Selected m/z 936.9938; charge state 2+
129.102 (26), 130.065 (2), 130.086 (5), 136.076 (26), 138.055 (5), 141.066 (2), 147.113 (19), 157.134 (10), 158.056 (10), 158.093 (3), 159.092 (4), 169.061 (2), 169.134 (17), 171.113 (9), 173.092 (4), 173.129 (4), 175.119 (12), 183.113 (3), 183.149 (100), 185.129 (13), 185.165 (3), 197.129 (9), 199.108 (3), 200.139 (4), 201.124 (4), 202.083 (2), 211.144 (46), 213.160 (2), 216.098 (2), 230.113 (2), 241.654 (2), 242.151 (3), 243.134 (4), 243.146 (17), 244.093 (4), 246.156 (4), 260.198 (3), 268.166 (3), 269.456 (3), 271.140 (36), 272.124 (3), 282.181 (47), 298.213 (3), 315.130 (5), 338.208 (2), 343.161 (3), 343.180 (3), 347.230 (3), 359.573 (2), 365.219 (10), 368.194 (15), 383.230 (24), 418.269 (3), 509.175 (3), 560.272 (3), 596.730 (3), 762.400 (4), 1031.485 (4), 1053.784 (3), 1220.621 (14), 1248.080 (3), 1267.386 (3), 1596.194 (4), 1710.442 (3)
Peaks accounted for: 282.181: int PIA | 271.140: b3 | 129.102: y1-H2O | 383.230: int PIAT | 147.113: y1 | 243.146: a3 | 368.194: b4 | 1220.621: y12 | 158.056: b2 | 130.086: y1-NH3 | 762.400: y8 | 244.093: int DGA | 347.230: y3 | 260.198: y2 | 268.166: int GLP | 418.269: y4 | 216.098: int GAS
Proposed peptide: (carb)-GGLPIATPVFDGASEASIK (probable)
PTMs: carbamylation on the N-terminus; Formula: C83H133N21O28; Theoretical neutral mass: 1871.9629 Da; Intensity explained: 39%; Bonds covered: 9 of 18; Protein: DNA-directed RNA polymerase subunit beta (rpoB, A0A1Q1L9C9); Measured neutral mass: 1871.973 Da; Order not shown by the fragments: G1-G2, I5-T7, P8-D11, G12-E15

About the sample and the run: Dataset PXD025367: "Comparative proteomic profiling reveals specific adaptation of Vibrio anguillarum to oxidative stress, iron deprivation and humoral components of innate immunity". Species of origin: Vibrio anguillarum. Protein cleavage by trypsin. The measurements used Q Exactive as the mass spectrometer and HCD for fragmentation.